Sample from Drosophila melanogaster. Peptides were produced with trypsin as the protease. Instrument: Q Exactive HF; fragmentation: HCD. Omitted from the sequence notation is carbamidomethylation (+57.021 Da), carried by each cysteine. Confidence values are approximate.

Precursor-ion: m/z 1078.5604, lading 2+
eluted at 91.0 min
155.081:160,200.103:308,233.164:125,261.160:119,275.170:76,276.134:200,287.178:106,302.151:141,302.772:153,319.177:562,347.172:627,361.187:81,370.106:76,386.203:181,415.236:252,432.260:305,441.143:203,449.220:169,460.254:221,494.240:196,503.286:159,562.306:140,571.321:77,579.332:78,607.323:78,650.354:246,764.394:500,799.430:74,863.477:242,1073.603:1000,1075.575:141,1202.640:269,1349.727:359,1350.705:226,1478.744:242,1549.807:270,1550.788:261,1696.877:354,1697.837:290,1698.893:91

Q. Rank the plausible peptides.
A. AGAFIFAEFEPIVNFVEQK
Conf.: almost certain, 99%
Other contenders: none close

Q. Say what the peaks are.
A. b3 200.103, int. FI-28 233.164, int. FI 261.160, y2 275.170, int. GAF 276.134, a4 319.177, b4 347.172, int. VNF 361.187, y3-18 386.203, a5 432.260, b5 460.254, y4 503.286, int. PIVNF 571.321, a6 579.332, b6 607.323, y5 650.354, y6 764.394, y7 863.477, y9 1073.603, y10 1202.640, y11 1349.727, y12 1478.744, y13 1549.807, y14 1696.877

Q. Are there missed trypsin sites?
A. There are none.

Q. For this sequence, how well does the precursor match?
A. Against the calculated m/z of 1078.5568, the error is +3.4 ppm.

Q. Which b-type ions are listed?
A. b3, b4, b5 and b6.